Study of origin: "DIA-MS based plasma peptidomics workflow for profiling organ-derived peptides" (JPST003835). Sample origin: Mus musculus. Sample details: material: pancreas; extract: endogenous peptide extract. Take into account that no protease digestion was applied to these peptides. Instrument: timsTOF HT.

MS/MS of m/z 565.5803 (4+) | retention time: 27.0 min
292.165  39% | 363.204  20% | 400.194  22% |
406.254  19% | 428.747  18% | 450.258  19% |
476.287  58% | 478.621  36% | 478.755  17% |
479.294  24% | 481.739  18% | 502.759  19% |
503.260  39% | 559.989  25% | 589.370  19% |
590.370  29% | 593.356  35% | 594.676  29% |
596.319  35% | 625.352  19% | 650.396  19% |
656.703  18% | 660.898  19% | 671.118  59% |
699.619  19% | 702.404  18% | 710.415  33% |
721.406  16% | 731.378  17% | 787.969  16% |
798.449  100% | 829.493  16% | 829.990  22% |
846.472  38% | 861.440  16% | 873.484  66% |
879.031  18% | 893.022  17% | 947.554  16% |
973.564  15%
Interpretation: LAYKLPVKKQEYPVVHYLA 90%
Modifications: none; Elemental formula: C110H171N25O26; Precursor error: +4.1 ppm; Cleavages seen: 6 of 18
Ion assignments:
y4 503.260
y7 798.449
b4 476.287
b5 589.370
b14^2 829.493
b15^2 879.031
b16^2 947.554
internal AYK 363.204
internal PVVHY 596.319
internal PVKKQE 710.415
b14^2 13C 829.990